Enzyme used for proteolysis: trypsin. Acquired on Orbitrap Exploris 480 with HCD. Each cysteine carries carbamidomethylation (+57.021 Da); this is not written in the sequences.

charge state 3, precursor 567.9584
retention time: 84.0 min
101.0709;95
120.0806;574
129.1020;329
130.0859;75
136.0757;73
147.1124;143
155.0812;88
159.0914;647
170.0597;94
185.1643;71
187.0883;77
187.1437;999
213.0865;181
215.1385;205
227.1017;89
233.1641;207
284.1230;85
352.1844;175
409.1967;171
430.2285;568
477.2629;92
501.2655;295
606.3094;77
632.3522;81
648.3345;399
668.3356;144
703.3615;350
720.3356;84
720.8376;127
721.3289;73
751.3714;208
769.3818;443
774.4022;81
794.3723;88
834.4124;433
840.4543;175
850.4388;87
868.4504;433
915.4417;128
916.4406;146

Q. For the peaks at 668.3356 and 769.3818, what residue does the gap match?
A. The difference is 101.0462, which corresponds to threonine (T), residue mass 101.0477.

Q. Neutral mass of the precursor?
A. 1700.853 Da, i.e. (m/z − 1.00728) × 3.

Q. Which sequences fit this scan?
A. EIRPGDTVWFAPGEK
Chance of being right: 99%

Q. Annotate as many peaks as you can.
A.
m/z 120.0806: F immonium
m/z 129.1020: y1-H2O
m/z 130.0859: y1-NH3
m/z 147.1124: y1
m/z 155.0812: internal-PG
m/z 159.0914: W immonium
m/z 215.1385: a2
m/z 284.1230: internal-PGE
m/z 409.1967: y7-NH3++
m/z 430.2285: y4
m/z 501.2655: y5
m/z 648.3345: y6
m/z 668.3356: b6
m/z 751.3714: b7-H2O
m/z 769.3818: b7
m/z 834.4124: y7
m/z 840.4543: a8
m/z 850.4388: b8-H2O
m/z 868.4504: b8
Probably mixed in: TIGDVLKHPELFPDPEDSKK, charge 4, m/z 567.05; its peaks: y4 477.2629, y5 606.3094, y6 703.3615, y8 915.4417